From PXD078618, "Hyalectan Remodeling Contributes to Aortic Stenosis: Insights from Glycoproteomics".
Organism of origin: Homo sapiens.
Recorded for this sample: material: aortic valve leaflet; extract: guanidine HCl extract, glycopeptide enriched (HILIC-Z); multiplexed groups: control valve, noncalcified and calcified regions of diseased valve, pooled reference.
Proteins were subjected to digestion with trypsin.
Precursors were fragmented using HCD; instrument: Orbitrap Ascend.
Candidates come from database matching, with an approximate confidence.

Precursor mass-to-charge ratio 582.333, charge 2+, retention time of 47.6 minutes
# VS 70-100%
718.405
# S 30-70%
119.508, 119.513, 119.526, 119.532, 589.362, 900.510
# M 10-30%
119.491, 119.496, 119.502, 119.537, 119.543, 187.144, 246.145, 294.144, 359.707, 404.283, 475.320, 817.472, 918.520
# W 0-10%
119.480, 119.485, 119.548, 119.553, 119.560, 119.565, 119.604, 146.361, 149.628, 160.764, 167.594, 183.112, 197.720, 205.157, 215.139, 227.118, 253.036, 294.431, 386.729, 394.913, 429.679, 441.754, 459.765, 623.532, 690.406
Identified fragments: 246.145 (y_2), 404.283 (b_1), 475.320 (b_2), 589.362 (b_3), 690.406 (a_4), 718.405 (b_4), 817.472 (b_5), 900.510 (b_6-18), 918.520 (b_6)
Putative peptide: [+304.2071]-VANEVTLN [99%]
Modifications: a TMTpro tag on the N-terminus
Elemental formula: C44[13C]7H87N11[15N]2O17
Monoisotopic mass: 1162.6518 Da
Intensity explained: 37%
Backbone bonds with an ion: 6 of 7
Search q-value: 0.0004
From protein: Lumican (LUM, P51884)
Protein positions: 331-338
Organism: Homo sapiens
Observed mass: 1162.651 Da
Order taken from the database: L7-N8